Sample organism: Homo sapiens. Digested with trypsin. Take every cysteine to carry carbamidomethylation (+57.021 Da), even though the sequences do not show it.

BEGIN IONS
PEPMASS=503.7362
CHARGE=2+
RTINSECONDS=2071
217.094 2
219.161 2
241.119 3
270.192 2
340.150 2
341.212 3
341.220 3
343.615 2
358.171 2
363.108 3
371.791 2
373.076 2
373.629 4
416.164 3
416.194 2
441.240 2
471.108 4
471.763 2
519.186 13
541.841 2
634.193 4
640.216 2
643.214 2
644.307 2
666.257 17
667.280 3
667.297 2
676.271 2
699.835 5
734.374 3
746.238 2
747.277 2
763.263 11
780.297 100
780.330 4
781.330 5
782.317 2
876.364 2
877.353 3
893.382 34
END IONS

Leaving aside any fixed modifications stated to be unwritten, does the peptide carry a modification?
Yes, list phosphorylation on Y5.

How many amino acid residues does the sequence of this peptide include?
Residue count: 7.

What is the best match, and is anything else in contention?
LLNFY[Phospho]EK
Reliability: 0.99

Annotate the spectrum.
341.220: b3, 519.186: y3, 634.193: internal-NFY[Phospho]E, 666.257: y4, 780.297: y5, 876.364: y6-NH3, 893.382: y6